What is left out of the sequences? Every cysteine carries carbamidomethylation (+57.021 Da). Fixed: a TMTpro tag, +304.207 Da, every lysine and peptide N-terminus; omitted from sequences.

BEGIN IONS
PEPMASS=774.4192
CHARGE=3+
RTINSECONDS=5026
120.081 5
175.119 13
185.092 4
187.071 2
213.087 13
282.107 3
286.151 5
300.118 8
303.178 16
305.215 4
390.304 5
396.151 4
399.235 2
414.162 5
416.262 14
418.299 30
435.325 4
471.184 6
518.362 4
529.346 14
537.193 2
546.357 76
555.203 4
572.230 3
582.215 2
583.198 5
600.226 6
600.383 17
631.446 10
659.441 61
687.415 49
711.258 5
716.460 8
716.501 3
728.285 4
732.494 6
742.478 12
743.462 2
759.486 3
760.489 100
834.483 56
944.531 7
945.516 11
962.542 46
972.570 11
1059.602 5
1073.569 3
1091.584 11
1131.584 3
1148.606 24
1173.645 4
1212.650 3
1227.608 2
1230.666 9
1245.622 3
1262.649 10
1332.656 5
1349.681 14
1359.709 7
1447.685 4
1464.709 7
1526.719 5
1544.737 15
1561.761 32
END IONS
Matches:
1. LQITPDSNGEQFSALIQR	99%
Chemical formula: C95[13C]7H166N26[15N]2O33 | Theoretical neutral mass: 2320.2348 Da | Explained intensity: 93% | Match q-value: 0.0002 | Source protein: HECT-type E3 ubiquitin transferase (Nedd4l, A0A0G2JUY1) | Protein positions: 581-598 | Species: Rattus norvegicus | Neutral mass: 2320.236 Da | Order not fixed by the main ion series: none
Annotated peaks:
| m/z | ion |
|---|---|
| 120.081 | Imm-F |
| 175.119 | y1 |
| 185.092 | internal-PD-CO |
| 187.071 | internal-GE |
| 213.087 | internal-PD |
| 282.107 | internal-PDS-H2O |
| 286.151 | y2-NH3 |
| 300.118 | internal-PDS |
| 303.178 | y2 |
| 305.215 | intact tag |
| 390.304 | a1 |
| 399.235 | y3-NH3 |
| 414.162 | internal-PDSN |
| 416.262 | y3 |
| 418.299 | b1 |
| 471.184 | internal-PDSNG |
| 518.362 | a2 |
| 529.346 | y4 |
| 546.357 | b2 |
| 600.226 | internal-PDSNGE |
| 600.383 | y5 |
| 631.446 | a3 |
| 659.441 | b3 |
| 687.415 | y6 |
| 732.494 | a4 |
| 742.478 | b4-H2O |
| 743.462 | b4-NH3 |
| 760.489 | b4 |
| 834.483 | y7 |
| 944.531 | y8-H2O |
| 945.516 | y8-NH3 |
| 962.542 | y8 |
| 972.570 | b6 |
| 1059.602 | b7 |
| 1073.569 | y9-H2O |
| 1091.584 | y9 |
| 1131.584 | y10-NH3 |
| 1148.606 | y10 |
| 1173.645 | b8 |
| 1212.650 | b9-H2O |
| 1230.666 | b9 |
| 1245.622 | y11-NH3 |
| 1262.649 | y11 |
| 1332.656 | y12-NH3 |
| 1349.681 | y12 |
| 1359.709 | b10 |
| 1447.685 | y13-NH3 |
| 1464.709 | y13 |
| 1544.737 | y14-NH3 |
| 1561.761 | y14 |

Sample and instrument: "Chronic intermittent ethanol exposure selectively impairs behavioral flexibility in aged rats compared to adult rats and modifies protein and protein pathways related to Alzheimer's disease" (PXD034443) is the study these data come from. The sample was prepared from Rattus norvegicus. The protein sample was treated with trypsin for digestion. Measured on Q Exactive HF.